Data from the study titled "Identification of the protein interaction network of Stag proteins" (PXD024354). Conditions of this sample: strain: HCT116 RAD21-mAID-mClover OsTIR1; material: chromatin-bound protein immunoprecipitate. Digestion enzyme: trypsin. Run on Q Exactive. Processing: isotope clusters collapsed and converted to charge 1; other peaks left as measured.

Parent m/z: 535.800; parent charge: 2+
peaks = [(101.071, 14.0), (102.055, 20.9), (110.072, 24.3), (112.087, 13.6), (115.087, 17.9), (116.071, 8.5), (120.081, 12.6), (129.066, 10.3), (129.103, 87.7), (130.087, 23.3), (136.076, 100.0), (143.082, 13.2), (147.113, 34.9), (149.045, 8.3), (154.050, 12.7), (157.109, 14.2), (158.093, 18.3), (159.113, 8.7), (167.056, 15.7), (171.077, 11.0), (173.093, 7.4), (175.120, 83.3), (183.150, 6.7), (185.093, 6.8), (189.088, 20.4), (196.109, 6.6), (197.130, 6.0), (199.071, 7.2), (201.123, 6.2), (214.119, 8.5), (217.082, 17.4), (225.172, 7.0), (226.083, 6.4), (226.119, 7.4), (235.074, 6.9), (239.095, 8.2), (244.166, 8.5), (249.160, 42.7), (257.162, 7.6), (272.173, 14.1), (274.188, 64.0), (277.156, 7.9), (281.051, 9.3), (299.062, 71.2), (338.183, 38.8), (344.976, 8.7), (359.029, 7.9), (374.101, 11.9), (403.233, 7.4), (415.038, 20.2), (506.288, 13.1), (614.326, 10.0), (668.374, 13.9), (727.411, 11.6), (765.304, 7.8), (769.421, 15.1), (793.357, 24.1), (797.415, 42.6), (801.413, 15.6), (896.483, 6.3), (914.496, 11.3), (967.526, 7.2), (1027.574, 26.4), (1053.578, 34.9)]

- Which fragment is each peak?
  102.055: imm(E)
112.087: imm(R-NH3)
157.109: y1-H2O
158.093: y1-NH3
175.120: y1
257.162: y2-NH3
274.188: y2
403.233: y3
668.374: b6
769.421: a7
797.415: b7
801.413: y7
896.483: b8
914.496: y8

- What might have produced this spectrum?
  RIATPEEVR
Estimated probability: 99%
Lower-ranked matches: -